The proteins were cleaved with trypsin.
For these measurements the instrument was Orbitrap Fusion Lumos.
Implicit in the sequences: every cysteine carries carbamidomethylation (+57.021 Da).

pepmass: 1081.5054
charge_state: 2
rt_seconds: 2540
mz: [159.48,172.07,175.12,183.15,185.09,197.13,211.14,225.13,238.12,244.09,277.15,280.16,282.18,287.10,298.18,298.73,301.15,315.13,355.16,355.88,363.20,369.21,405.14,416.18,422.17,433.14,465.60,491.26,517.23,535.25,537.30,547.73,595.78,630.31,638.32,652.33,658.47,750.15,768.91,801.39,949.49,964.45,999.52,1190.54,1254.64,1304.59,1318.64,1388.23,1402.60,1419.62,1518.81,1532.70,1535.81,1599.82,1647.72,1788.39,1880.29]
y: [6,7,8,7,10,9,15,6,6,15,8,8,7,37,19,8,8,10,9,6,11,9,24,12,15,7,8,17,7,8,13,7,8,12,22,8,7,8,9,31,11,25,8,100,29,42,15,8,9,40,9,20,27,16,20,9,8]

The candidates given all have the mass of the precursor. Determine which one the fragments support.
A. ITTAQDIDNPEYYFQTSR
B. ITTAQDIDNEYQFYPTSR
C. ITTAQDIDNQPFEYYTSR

(A)
Matched b and y ions by option: 13 for A, 9 for B and 9 for C.

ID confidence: 0.99
Peak annotations:
175.12  y1+
197.13  b2-H2O+
244.09  internal QD
298.18  b3-H2O+
301.15  internal TAQ
315.13  internal AQD
363.20  y3+
369.21  b4-H2O+
416.18  internal TAQD
491.26  y4+
595.78  y9++
630.31  b6+
638.32  y5+
801.39  y6+
964.45  y7+
1190.54  y9+
1304.59  y10+
1419.62  y11+
1532.70  y12+
1647.72  y13+